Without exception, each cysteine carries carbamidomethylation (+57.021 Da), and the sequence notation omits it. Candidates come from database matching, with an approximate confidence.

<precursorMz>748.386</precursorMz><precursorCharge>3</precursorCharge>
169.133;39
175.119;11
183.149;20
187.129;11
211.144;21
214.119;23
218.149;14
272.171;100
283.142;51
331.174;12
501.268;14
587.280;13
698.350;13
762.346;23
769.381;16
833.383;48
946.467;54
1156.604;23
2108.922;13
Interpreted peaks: y2 at 218.149 | y5 at 501.268 | y7 at 762.346 | y8 at 833.383 | y9 at 946.467 | y11 at 1156.604 | b2 at 214.119 | y7-CH4SO at 698.350 | y8-CH4SO at 769.381 | b3-H2O at 283.142 | internal PL-CO at 183.149 | internal PL at 211.144
Candidate: VNSVGPGFIDTPLLANM[Oxidation]GPEAK - high
Modifications: oxidation on M17 | Formula: C99H159N25O32S | Monoisotopic mass: 2242.1304 Da | Share of listed intensity explained: 62% | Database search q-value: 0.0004 | Order taken from the database: V1-N2, S3-T11, P12-L13, N16-M17, G18-E20, A21-K22

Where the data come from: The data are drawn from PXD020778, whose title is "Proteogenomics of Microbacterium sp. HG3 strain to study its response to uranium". Source organism: Microbacterium sp. Digest: trypsin. Tandem mass spectra were obtained on Q Exactive HF.